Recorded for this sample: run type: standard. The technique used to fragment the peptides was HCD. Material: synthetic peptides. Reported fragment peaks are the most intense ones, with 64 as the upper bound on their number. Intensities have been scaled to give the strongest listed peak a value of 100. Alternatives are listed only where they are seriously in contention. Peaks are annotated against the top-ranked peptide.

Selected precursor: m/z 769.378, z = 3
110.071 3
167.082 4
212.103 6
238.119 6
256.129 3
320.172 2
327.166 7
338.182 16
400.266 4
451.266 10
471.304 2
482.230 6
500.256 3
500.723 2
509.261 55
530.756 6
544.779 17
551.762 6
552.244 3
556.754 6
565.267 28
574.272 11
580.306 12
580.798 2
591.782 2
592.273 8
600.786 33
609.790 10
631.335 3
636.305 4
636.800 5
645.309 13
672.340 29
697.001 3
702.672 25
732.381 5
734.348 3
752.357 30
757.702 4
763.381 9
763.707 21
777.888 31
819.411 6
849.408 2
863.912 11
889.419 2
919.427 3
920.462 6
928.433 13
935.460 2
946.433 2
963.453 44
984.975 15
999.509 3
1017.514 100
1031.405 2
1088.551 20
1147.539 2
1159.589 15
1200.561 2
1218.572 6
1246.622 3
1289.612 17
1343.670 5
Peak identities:
y3: 400.266
y4: 471.304
y5: 631.335
y6: 732.381
y7: 819.411
y8: 920.462
y9: 1017.514
y9^2: 509.261
y10: 1088.551
y10^2: 544.779
y11: 1159.589
y12: 1246.622
y13: 1343.670
y13^2: 672.340
y15^2: 777.888
y17^2: 863.912
y18^2: 928.433
y19^2: 984.975
y20^3: 702.672
b3: 338.182
b4: 451.266
b5: 580.306
b7: 752.357
b8: 849.408
b9: 963.453
b9^2: 482.230
b10^2: 530.756
b11: 1147.539
b11^2: 574.272
b12: 1218.572
b12^2: 609.790
b13: 1289.612
b13^2: 645.309
y9-H2O: 999.509
y9-H2O^2: 500.256
y18-H2O^2: 919.427
b3-H2O: 320.172
b7-H2O: 734.348
b9-NH3: 946.433
b11-H2O^2: 565.267
b12-H2O: 1200.561
b12-H2O^2: 600.786
b13-H2O^2: 636.305
b13-NH3^2: 636.800
a9: 935.460
parent-H2O^3: 763.381
parent-NH3^3: 763.707
internal PN: 212.103
internal PSA-H2O: 238.119
internal PSA: 256.129
internal PSAA: 327.166
imm H: 110.071
Proposed peptide: SLHLEGDPNPSAAPTSTC(+57.02)APRK
ID confidence: near certain, 99%
Mods: carbamidomethylation on C18; Theoretical neutral mass: 2305.1121 Da; Explained intensity: 94%; Observed mass: 2305.112 Da; Order not fixed by the main ion series: S1-L2, G6-D7, P20-K22